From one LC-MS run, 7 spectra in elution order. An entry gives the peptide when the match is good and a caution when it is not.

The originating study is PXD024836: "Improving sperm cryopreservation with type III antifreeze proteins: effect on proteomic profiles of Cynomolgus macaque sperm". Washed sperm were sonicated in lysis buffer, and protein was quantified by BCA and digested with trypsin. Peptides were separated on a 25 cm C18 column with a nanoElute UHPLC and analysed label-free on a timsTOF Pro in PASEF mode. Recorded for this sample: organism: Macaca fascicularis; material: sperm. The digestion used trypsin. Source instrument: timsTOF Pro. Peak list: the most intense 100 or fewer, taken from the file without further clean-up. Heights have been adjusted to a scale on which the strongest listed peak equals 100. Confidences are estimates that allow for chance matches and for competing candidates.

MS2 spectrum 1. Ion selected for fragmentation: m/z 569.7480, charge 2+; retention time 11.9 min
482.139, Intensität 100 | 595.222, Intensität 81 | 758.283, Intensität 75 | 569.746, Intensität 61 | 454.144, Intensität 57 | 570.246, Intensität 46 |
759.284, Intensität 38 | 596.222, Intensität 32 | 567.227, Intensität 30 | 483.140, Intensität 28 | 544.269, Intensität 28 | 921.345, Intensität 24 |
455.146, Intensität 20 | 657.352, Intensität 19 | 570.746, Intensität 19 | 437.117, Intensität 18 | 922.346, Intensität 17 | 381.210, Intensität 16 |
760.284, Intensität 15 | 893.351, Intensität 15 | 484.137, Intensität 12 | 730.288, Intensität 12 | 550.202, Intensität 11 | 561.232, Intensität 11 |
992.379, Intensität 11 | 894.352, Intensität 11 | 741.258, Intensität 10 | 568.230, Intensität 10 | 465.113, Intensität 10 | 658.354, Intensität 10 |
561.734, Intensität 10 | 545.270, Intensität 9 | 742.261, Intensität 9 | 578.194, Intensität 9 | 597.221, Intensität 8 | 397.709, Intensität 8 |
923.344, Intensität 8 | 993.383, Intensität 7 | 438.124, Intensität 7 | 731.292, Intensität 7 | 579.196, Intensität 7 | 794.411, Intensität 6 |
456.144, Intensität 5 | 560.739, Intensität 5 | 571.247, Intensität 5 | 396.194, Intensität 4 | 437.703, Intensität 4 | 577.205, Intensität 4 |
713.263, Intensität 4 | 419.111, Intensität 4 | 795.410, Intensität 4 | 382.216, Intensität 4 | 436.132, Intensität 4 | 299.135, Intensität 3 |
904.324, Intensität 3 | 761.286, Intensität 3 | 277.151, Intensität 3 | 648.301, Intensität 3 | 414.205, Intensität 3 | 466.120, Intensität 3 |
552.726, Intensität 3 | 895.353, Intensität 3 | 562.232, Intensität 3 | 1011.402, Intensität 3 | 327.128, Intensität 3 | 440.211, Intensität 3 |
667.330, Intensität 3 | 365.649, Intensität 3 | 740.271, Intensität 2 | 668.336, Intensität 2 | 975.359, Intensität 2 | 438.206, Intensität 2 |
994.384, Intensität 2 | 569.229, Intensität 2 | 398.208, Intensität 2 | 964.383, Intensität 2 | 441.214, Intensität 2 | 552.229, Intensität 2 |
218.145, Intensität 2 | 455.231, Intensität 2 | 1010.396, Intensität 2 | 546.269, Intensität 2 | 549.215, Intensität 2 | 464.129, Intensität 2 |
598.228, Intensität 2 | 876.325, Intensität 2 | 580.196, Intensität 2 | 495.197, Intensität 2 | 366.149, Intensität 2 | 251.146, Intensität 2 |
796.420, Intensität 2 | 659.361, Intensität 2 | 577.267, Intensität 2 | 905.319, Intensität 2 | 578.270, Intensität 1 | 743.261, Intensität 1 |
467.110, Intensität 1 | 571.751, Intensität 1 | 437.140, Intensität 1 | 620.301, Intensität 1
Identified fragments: 218.145: y2 | 381.210: y3 | 544.269: y4 | 657.352: y5 | 794.411: y6 | 397.709: y6++ | 482.139: b4 | 595.222: b5 | 758.283: b6 | 921.345: b7 | 992.379: b8 | 464.129: b4-H2O | 465.113: b4-NH3 | 577.205: b5-H2O | 578.194: b5-NH3 | 740.271: b6-H2O | 741.258: b6-NH3 | 904.324: b7-NH3 | 975.359: b8-NH3 | 454.144: a4 | 567.227: a5 | 730.288: a6 | 893.351: a7 | 964.383: a8 | 560.739: prec-H2O++ | 561.232: prec-NH3++ | 569.746: prec++ | 251.146: int(HI) | 277.151: int(IY) | 299.135: int(YY-CO) | 327.128: int(YY) | 414.205: int(HIY) | 440.211: int(IYY) | 577.267: int(HIYY) | 382.216: y3 M+1 | 398.208: y6++ M+1 | 455.146: a4 M+1 | 466.120: b4-NH3 M+1 | 483.140: b4 M+1 | 545.270: y4 M+1 | 546.269: y4 M+2 | 561.734: prec-NH3++ M+1 | 562.232: prec-NH3++ M+2 | 568.230: a5 M+1 | 569.229: a5 M+2 | 570.246: prec++ M+1 | 570.746: prec++ M+2 | 571.247: prec++ M+3 | 579.196: b5-NH3 M+1 | 580.196: b5-NH3 M+2 | 596.222: b5 M+1 | 597.221: b5 M+2 | 598.228: b5 M+3 | 658.354: y5 M+1 | 659.361: y5 M+2 | 731.292: a6 M+1 | 742.261: b6-NH3 M+1 | 743.261: b6-NH3 M+2 | 759.284: b6 M+1 | 760.284: b6 M+2 | 761.286: b6 M+3 | 795.410: y6 M+1 | 796.420: y6 M+2 | 894.352: a7 M+1 | 895.353: a7 M+2 | 905.319: b7-NH3 M+1 | 922.346: b7 M+1 | 923.344: b7 M+2 | 993.383: b8 M+1 | 994.384: b8 M+2
Peptide: C(pyrocam)SNHIYYAK
Probability correct: 75%

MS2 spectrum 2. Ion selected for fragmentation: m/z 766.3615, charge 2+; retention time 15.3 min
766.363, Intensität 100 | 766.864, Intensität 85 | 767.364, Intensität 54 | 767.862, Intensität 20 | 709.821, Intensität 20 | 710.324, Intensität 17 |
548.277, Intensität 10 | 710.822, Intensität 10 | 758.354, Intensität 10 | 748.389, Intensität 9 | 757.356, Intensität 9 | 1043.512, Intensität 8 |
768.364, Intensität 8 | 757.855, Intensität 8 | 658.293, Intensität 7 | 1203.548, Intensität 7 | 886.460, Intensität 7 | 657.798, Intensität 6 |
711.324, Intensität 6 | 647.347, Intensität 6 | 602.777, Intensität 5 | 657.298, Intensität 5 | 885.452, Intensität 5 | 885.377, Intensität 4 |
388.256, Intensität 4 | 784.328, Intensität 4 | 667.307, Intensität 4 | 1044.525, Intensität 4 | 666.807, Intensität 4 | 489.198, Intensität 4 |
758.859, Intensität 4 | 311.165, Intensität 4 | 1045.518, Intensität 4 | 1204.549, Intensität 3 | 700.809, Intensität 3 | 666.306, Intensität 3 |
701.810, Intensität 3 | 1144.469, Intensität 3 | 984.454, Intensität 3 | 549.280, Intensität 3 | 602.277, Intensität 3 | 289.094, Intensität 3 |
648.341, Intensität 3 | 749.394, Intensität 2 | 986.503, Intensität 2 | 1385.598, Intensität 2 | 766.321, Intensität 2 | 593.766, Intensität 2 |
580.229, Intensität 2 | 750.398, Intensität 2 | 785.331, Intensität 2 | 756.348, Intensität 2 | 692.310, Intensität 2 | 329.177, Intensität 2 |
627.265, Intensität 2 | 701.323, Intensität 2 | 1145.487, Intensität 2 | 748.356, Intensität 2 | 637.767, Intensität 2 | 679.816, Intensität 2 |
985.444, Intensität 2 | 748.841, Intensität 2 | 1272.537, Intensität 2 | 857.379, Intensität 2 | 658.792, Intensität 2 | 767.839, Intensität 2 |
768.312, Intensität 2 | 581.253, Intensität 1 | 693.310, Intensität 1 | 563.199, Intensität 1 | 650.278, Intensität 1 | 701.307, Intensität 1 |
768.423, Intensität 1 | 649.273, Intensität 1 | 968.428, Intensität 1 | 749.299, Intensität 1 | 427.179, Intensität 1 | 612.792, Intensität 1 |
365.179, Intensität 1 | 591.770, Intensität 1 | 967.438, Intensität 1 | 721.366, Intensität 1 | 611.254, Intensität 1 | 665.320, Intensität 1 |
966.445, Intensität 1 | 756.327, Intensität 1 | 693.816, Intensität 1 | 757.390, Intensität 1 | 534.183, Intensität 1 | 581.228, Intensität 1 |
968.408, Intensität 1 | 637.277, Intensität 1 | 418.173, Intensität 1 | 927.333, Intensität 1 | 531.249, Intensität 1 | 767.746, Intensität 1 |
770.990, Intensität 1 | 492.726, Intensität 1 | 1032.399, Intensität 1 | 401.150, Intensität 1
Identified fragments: 388.256: y3 | 548.277: y4 | 647.347: y5 | 748.389: y6 | 885.452: y7 | 986.503: y8 | 1043.512: y9 | 1203.548: y10 | 602.277: y10++ | 666.306: y11++ | 709.821: y12++ | 329.177: b3 | 489.198: b4 | 784.328: b7 | 885.377: b8 | 984.454: b9 | 492.726: b9++ | 1144.469: b10 | 1272.537: b11 | 1385.598: b12 | 531.249: y4-NH3 | 593.766: y10-NH3++ | 657.298: y11-H2O++ | 657.798: y11-NH3++ | 700.809: y12-H2O++ | 701.323: y12-NH3++ | 311.165: b3-H2O | 966.445: b9-H2O | 967.438: b9-NH3 | 857.379: a8 | 757.356: prec-H2O++ | 766.363: prec++ | 289.094: int(QC(cam)) | 549.280: y4 M+1 | 666.807: y11++ M+1 | 667.307: y11++ M+2 | 701.307: y12-H2O++ M+1 | 710.324: y12++ M+1 | 710.822: y12++ M+2 | 711.324: y12++ M+3 | 749.394: y6 M+1 | 750.398: y6 M+2 | 757.855: prec-H2O++ M+1 | 758.354: prec-H2O++ M+2 | 758.859: prec-H2O++ M+3 | 766.864: prec++ M+1 | 767.364: prec++ M+2 | 767.862: prec++ M+3 | 785.331: b7 M+1 | 1204.549: y10 M+1
Peptide: ISQC(cam)GTHTVC(cam)QLK
Probability correct: 99%
Intensity explained: 83% | Backbone bonds with an ion: 12 of 12 | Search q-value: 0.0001 | Termini: one end was not made by the enzyme

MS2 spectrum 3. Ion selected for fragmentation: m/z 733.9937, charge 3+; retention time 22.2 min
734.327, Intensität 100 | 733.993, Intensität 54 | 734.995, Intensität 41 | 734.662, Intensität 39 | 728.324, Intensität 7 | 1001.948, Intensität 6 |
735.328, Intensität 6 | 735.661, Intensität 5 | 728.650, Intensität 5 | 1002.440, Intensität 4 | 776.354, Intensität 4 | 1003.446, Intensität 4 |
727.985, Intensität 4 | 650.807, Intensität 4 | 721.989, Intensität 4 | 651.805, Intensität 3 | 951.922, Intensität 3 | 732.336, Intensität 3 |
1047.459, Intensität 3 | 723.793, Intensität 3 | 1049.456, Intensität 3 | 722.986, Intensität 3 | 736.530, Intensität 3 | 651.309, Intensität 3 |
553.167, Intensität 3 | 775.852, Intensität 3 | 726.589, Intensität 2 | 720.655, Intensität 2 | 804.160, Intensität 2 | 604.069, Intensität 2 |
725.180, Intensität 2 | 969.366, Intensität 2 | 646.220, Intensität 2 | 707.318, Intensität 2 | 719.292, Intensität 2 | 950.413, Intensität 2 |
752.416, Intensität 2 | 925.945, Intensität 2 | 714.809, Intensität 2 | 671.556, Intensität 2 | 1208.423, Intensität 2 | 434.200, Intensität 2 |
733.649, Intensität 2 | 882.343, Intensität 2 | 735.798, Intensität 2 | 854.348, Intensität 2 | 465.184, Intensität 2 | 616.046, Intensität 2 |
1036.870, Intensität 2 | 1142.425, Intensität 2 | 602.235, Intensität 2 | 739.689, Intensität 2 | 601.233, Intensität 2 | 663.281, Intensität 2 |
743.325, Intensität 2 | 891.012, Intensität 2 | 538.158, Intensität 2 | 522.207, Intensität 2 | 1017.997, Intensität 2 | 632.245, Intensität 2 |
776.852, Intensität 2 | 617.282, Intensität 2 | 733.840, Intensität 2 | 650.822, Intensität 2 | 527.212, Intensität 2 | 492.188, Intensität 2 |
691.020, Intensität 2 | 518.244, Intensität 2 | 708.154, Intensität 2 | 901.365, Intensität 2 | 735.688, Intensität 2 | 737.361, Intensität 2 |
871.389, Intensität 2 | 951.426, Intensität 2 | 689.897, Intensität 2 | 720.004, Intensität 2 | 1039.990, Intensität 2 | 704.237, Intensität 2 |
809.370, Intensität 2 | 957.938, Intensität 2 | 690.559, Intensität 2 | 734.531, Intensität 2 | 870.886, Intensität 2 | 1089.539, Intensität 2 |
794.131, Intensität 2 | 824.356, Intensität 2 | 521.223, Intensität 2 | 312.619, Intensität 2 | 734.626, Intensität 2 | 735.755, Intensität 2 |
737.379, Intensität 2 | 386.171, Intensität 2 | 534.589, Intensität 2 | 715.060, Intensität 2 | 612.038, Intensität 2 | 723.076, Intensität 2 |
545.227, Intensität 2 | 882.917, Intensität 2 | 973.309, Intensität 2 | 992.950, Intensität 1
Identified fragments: 950.413: y8 | 1047.459: y9 | 650.822: y11++ | 732.336: y12++ | 775.852: y13++ | 1001.948: y17++ | 518.244: y4-NH3 | 992.950: y17-H2O++ | 545.227: b5-H2O | 719.292: b7-H2O | 882.343: b8-H2O | 617.282: b11-NH3++ | 824.356: b15-H2O++ | 727.985: prec-H2O+++ | 728.324: prec-NH3+++ | 733.993: prec+++ | 734.327: prec+++ M+1 | 734.662: prec+++ M+2 | 734.995: prec+++ M+3 | 776.354: y13++ M+1 | 776.852: y13++ M+2
Peptide: QS(-h2o)TYTSSYPRPPSC(cam)ALSC(cam)R
Probability correct: 15%
Also possible: QSTYT(-h2o)SSYPRPPSC(cam)ALSC(cam)R (10%); QST(-h2o)YTSSYPRPPSC(cam)ALSC(cam)R (5%)

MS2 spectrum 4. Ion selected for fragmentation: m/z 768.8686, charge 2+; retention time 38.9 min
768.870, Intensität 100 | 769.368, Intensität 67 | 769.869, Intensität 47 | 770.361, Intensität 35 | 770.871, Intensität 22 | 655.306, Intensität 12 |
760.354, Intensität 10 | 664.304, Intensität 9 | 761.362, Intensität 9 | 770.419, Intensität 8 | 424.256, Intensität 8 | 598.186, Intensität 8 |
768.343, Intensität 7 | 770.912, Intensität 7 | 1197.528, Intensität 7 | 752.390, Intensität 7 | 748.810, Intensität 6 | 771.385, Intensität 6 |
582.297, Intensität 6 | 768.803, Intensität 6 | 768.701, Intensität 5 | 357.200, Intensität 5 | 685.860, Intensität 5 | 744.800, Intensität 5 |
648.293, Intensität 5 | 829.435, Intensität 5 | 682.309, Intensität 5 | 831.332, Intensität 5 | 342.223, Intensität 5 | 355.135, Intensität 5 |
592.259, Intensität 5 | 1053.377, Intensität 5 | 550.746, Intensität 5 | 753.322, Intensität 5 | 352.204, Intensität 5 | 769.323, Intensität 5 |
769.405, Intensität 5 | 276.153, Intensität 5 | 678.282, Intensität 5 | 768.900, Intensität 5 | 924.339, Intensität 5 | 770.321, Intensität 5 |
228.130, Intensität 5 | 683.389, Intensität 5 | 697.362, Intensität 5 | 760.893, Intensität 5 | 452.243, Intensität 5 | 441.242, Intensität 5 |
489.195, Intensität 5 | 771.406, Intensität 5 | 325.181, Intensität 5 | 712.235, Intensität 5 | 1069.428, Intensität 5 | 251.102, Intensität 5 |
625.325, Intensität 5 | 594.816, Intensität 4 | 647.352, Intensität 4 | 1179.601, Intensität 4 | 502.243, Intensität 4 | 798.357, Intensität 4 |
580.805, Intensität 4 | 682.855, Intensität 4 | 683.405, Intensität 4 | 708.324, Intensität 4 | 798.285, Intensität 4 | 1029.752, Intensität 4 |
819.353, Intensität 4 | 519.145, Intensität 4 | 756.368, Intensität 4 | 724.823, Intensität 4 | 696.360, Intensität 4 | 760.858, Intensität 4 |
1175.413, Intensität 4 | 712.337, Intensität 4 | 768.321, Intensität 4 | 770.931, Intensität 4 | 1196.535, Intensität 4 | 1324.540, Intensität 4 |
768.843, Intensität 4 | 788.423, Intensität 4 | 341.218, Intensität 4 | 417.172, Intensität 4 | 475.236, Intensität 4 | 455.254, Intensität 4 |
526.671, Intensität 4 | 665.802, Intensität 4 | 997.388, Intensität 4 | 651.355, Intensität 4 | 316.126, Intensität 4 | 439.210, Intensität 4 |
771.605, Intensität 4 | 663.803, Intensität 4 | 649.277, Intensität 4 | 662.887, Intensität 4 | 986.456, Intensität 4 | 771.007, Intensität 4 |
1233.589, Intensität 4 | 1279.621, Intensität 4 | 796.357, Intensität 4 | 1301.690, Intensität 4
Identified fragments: nothing assigned
Peptide: none found

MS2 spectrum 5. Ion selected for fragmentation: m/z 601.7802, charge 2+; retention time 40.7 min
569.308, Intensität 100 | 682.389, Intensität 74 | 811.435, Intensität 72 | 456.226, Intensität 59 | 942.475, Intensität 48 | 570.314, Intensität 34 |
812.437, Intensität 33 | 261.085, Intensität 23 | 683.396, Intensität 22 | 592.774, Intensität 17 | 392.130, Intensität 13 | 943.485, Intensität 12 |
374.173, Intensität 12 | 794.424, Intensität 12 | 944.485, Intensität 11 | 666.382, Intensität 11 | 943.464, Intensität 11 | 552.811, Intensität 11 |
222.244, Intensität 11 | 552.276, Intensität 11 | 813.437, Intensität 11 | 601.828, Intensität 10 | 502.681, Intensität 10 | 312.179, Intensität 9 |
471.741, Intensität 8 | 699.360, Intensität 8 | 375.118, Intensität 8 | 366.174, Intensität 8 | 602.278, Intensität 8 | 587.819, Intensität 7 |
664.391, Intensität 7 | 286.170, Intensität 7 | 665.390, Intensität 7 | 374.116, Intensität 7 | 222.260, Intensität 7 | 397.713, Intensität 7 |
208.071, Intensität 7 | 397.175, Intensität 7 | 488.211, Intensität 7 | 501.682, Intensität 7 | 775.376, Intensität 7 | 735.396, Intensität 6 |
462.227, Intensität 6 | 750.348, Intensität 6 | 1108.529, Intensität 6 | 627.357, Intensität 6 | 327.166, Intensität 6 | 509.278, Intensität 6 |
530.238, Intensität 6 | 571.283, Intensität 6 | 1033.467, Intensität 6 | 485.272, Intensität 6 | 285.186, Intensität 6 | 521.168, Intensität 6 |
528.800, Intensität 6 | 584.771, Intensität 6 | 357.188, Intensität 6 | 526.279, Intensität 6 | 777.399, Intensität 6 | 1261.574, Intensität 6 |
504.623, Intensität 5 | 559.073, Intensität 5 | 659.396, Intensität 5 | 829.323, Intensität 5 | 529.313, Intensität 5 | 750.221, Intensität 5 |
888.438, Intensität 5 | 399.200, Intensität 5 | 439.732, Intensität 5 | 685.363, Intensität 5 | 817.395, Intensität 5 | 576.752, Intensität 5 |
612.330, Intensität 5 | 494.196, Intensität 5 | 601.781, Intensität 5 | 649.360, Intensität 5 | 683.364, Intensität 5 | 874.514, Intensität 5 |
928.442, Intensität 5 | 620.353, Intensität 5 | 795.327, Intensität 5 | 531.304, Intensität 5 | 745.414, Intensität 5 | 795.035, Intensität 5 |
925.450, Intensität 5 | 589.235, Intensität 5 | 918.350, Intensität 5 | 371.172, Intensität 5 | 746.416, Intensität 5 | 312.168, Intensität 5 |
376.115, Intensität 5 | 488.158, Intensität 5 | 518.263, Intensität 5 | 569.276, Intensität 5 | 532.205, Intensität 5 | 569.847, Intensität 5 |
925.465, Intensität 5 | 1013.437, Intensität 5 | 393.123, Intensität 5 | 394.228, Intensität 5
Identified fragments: 312.179: y2 | 399.200: y3 | 456.226: y4 | 569.308: y5 | 682.389: y6 | 811.435: y7 | 942.475: y8 | 471.741: y8++ | 261.085: b2 | 392.130: b3 | 521.168: b4 | 552.276: y5-NH3 | 664.391: y6-H2O | 397.713: y7-NH3++ | 925.450: y8-NH3 | 374.116: b3-H2O | 592.774: prec-H2O++ | 601.781: prec++ | 374.173: int(MEL) | 570.314: y5 M+1 | 602.278: prec++ M+1 | 683.396: y6 M+1 | 812.437: y7 M+1 | 813.437: y7 M+2 | 943.485: y8 M+1 | 944.485: y8 M+2
Peptide: EMMELLGSHR
Probability correct: 99%
Intensity explained: 58% | Backbone bonds with an ion: 7 of 9 | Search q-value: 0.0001 | Termini: one end was not made by the enzyme

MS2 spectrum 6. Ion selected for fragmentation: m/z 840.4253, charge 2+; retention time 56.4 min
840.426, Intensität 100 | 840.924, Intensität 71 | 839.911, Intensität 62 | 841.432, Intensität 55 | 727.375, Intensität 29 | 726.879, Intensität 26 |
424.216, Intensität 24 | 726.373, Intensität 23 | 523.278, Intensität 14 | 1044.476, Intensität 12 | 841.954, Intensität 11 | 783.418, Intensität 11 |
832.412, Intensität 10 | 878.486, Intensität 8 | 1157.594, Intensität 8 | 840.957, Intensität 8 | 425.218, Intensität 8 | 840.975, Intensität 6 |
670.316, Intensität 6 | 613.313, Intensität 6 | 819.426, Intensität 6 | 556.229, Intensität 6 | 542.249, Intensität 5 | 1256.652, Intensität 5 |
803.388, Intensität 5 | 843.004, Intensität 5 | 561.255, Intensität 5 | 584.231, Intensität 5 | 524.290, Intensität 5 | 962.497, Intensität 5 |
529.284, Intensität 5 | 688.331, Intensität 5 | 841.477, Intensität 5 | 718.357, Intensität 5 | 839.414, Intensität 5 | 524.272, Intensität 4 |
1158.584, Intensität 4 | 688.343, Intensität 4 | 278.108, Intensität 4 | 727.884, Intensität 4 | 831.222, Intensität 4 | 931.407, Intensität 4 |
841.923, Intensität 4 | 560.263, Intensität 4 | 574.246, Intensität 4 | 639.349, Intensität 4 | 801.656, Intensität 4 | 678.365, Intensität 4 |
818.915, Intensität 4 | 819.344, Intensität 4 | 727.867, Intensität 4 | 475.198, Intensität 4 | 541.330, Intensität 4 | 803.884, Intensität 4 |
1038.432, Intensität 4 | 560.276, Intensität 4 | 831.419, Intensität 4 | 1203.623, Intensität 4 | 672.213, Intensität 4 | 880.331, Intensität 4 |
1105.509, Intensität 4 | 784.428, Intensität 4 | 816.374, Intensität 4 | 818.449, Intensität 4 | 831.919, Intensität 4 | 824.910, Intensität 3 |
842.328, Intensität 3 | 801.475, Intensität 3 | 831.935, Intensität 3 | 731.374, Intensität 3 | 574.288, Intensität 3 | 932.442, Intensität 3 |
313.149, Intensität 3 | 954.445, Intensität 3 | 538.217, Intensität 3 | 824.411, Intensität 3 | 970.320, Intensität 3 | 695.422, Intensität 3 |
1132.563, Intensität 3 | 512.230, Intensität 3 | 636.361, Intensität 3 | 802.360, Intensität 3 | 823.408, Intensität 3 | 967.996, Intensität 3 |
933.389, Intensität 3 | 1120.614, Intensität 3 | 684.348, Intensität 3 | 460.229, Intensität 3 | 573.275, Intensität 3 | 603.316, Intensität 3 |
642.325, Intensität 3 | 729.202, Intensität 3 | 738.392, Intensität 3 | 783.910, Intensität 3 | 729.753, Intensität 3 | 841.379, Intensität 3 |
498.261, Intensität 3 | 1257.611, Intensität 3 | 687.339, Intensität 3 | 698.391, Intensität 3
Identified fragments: 424.216: y3 | 523.278: y4 | 636.361: y5 | 878.486: y7 | 1120.614: y9 | 1203.623: y10 | 726.373: y12++ | 560.276: b5 | 688.331: b6 | 802.360: b7 | 931.407: b8 | 1044.476: b9 | 1157.594: b10 | 1256.652: b11 | 542.249: b5-H2O | 670.316: b6-H2O | 831.419: prec-H2O++ | 831.935: prec-NH3++ | 840.426: prec++ | 313.149: int(TT(-h2o)Q) | 425.218: y3 M+1 | 726.879: y12++ M+1 | 727.375: y12++ M+2 | 831.919: prec-H2O++ M+1 | 840.924: prec++ M+1
Peptide: DIFTT(-h2o)QNELLVYNK
Probability correct: 85%
Intensity explained: 47% | Backbone bonds with an ion: 9 of 13 | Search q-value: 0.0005

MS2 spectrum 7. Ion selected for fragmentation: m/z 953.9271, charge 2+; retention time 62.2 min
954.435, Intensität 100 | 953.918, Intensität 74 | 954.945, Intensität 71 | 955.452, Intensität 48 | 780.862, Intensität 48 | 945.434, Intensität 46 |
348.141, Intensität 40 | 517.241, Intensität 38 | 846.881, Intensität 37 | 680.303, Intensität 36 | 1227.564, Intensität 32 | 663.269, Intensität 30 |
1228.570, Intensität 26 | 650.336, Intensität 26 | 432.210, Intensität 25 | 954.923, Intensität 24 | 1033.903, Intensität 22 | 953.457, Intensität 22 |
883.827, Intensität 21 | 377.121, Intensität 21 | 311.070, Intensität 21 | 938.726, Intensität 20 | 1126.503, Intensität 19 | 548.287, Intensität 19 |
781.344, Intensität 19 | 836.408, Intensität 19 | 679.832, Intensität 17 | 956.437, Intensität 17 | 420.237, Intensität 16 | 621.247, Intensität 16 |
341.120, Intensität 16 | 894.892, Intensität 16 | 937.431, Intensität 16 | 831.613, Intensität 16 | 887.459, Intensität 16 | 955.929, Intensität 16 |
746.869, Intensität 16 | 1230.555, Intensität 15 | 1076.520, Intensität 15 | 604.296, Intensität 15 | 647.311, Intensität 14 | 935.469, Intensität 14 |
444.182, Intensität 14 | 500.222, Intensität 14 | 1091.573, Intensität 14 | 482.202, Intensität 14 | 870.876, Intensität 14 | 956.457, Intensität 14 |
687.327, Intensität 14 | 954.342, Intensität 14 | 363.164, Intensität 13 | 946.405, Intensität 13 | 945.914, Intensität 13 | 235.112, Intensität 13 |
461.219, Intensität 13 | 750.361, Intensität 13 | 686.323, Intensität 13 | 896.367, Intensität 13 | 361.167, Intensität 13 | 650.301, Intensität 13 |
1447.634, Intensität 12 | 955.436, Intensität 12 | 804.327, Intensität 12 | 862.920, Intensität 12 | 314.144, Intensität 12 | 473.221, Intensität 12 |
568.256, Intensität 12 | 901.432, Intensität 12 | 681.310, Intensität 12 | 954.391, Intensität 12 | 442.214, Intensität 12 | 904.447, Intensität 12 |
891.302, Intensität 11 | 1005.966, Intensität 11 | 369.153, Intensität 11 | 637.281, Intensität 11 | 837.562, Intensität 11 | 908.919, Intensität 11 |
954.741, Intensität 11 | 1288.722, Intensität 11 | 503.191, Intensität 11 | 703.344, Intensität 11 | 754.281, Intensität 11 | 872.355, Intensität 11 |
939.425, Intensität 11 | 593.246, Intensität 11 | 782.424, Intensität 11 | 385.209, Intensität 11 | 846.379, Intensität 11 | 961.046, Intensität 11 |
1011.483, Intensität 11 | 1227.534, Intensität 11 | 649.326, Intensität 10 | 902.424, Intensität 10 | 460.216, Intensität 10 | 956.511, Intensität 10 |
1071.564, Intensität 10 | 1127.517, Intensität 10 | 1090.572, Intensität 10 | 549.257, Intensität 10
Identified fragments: 548.287: y4 | 649.326: y5 | 1011.483: y8 | 1126.503: y9 | 1227.564: y10 | 1447.634: y12 | 780.862: y13++ | 846.379: y14++ | 460.216: b4 | 517.241: b5 | 680.303: b6 | 781.344: b7 | 896.367: b8 | 894.892: y15-NH3++ | 663.269: b6-NH3 | 363.164: int(SQF) | 681.310: b6 M+1 | 1228.570: y10 M+1
Peptide: TNMLGYTDSQFTELMR
Probability correct: 99%
Intensity explained: 20% | Backbone bonds with an ion: 9 of 15 | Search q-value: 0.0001 | Termini: one end was not made by the enzyme